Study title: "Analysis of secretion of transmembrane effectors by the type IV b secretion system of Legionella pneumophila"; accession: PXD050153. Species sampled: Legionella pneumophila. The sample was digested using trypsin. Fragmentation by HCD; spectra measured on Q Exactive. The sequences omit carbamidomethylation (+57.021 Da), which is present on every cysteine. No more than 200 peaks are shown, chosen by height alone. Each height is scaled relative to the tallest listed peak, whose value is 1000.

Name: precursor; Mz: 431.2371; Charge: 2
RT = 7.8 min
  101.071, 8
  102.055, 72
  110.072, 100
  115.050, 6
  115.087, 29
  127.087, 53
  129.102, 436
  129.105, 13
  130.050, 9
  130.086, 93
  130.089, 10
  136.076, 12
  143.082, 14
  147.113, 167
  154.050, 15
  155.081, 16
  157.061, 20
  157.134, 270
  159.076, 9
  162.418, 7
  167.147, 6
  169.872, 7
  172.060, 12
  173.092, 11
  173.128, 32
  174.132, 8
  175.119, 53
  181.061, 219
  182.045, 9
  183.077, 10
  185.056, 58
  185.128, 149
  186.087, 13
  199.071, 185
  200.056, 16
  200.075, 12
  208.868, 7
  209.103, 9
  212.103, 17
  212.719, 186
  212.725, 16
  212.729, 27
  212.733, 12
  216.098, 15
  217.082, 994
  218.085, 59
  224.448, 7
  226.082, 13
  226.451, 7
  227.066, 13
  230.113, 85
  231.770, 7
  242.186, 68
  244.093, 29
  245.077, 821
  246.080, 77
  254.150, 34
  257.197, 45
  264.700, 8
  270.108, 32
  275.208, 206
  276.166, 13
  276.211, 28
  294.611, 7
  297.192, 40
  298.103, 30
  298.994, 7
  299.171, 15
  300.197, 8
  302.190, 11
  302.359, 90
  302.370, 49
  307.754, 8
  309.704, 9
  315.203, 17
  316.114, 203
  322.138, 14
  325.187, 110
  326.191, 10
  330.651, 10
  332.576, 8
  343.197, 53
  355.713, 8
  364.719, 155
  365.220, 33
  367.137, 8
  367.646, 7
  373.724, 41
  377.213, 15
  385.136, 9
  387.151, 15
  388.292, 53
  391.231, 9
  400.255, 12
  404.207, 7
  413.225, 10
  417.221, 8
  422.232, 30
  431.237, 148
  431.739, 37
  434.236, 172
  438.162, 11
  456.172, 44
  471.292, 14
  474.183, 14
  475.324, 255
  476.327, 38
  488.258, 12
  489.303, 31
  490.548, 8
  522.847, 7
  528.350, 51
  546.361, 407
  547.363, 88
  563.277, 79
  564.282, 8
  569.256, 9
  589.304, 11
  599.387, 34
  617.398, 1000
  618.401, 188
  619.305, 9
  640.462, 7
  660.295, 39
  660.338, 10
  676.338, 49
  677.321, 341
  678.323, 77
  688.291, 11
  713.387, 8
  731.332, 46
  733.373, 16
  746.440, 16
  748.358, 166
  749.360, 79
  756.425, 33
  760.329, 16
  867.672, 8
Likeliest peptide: DEAASIKK - 99%
Modified residues: none
Molecular formula: C36H64N10O14
Monoisotopic mass: 860.4603 Da
Bonds covered: 7 of 7
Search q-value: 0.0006
Protein match: Large ribosomal subunit protein bL12 (rplL, Q5ZYQ1)
Protein positions: 107-114
Precursor neutral mass: 860.460 Da
Peak labels:
147.113 → y1 +K
275.208 → y2 +K
388.292 → y3 +I
475.324 → y4 +S
546.361 → y5 +A
617.398 → y6 +A
746.440 → y7 +E
373.724 → y7++
245.077 → b2 +DE
316.114 → b3 +A
387.151 → b4 +A
474.183 → b5 +S
129.102 → y1-H2O
130.086 → y1-NH3
257.197 → y2-H2O
528.350 → y5-H2O
599.387 → y6-H2O
300.197 → y6-H2O++
364.719 → y7-H2O++
227.066 → b2-H2O
298.103 → b3-H2O
456.172 → b5-H2O
569.256 → b6-H2O
217.082 → a2
422.232 → p-H2O++
431.237 → p++
115.087 → int. AA-CO
143.082 → int. AA
159.076 → int. AS
212.103 → int. AAS-H2O
230.113 → int. AAS
242.186 → int. IK
343.197 → int. AASI
400.255 → int. ASIK
102.055 → immonium E
218.085 → a2 13C
246.080 → b2 13C
276.211 → y2 13C
365.220 → y7-H2O++ 13C
431.739 → p++ 13C
476.327 → y4 13C
547.363 → y5 13C
618.401 → y6 13C